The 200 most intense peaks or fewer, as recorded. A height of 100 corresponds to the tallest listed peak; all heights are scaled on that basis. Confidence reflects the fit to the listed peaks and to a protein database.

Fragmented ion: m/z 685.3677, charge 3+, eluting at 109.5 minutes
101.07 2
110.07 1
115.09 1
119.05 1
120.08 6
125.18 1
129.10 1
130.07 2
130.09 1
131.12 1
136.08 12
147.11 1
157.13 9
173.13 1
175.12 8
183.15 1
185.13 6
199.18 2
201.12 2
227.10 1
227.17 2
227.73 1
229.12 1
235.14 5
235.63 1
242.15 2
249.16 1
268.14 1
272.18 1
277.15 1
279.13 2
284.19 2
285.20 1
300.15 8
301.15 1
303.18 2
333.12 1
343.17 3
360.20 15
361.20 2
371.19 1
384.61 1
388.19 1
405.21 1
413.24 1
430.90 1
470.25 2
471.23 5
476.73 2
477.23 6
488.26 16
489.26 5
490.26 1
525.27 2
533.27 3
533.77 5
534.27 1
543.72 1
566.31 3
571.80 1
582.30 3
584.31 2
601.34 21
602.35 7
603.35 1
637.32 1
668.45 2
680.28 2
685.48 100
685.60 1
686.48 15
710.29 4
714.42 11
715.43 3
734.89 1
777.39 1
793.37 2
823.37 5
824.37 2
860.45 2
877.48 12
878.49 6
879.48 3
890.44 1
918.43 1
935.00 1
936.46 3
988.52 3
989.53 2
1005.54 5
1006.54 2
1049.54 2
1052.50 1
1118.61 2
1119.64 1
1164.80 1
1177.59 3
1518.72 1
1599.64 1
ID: LADLASDLLLQYLLQGGAR plus an aluminium ion in place of three protons (+23.958 Da), site not determined
Probability correct: 90%
From protein: Neurosecretory protein VGF (VGF, O15240) | Residues: 324-342 | Species: Homo sapiens
Assignments: 101.07 (immonium Q) | 136.08 (immonium Y) | 157.13 (a2) | 175.12 (y1) | 185.13 (b2) | 199.18 (int LL-CO) | 201.12 (int DL-CO) | 227.17 (int LL) | 229.12 (int DL) | 242.15 (int LQ) | 249.16 (int YL-CO) | 277.15 (int YL) | 300.15 (b3) | 301.15 (b3 isotope) | 303.18 (y3) | 343.17 (y4-NH3) | 360.20 (y4) | 361.20 (y4 isotope) | 371.19 (int ADLA) | 405.21 (int LQY) | 413.24 (b4) | 471.23 (y5-NH3) | 488.26 (y5) | 489.26 (y5 isotope) | 584.31 (y6-NH3) | 601.34 (y6) | 602.35 (y6 isotope) | 603.35 (y6 2nd isotope) | 710.29 (b7) | 714.42 (y7) | 715.43 (y7 isotope) | 777.39 (y14-NH3^2) | 823.37 (b8) | 860.45 (y8-NH3) | 877.48 (y8) | 878.49 (y8 isotope) | 936.46 (b9) | 988.52 (y9-NH3) | 989.53 (y9-NH3 isotope) | 1005.54 (y9) | 1006.54 (y9 isotope) | 1049.54 (b10) | 1118.61 (y10) | 1177.59 (b11)

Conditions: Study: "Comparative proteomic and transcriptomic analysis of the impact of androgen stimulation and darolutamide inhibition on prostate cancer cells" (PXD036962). The sample material stems from Homo sapiens. Recorded for this sample: strain: VCaP; material: prostate cancer cell line. The protease used was trypsin. Instrument = Q Exactive Plus; fragmentation = HCD.